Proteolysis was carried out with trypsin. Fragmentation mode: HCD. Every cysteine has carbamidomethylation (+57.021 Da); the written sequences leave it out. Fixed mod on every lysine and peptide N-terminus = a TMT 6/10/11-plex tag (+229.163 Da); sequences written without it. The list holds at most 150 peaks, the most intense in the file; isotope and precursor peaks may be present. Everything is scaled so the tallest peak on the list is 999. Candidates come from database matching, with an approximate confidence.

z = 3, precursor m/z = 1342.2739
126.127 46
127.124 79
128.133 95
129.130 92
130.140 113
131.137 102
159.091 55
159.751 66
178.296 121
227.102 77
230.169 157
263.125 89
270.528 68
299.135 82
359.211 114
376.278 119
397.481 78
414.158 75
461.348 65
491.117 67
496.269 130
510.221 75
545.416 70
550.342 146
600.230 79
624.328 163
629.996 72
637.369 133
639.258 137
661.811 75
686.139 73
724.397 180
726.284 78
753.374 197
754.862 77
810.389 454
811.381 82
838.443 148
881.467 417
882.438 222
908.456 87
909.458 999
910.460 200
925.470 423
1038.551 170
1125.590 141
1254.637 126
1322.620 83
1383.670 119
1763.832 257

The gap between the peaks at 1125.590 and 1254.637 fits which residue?
The gap amounts to 129.047; the matching residue is glutamate (E) at residue mass 129.043.

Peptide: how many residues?
Its length is 33 residues.

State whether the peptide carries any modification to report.
None.

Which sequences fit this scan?
EHQEGVPNSDEGYWDSTTPGPEEESISNSSSSK
Confidence: very strong

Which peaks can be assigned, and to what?
909.46 = b6, 810.39 = b5, 925.47 = y7, 881.47 = a6, 1763.83 = y15, 882.44 = y15^2, 910.46 = b6 isotope, 753.37 = b4, 724.40 = y5, 1038.55 = y8, 624.33 = b3, 230.17 = whole tag, 838.44 = y6, 550.34 = y3, 1125.59 = y9, 639.26 = int. PGPEEE, 637.37 = y4, 496.27 = b2, 1254.64 = y10, 376.28 = y1, 1383.67 = y11, 359.21 = b1, 130.14 = tag reporter, 131.14 = tag reporter, 128.13 = tag reporter, 129.13 = tag reporter, 908.46 = y7-NH3, 1322.62 = b10, 299.14 = int. PNS, 127.12 = tag reporter, 227.10 = int. PE, 414.16 = int. PNSD, 661.81 = b10^2, 159.09 = imm W, 126.13 = tag reporter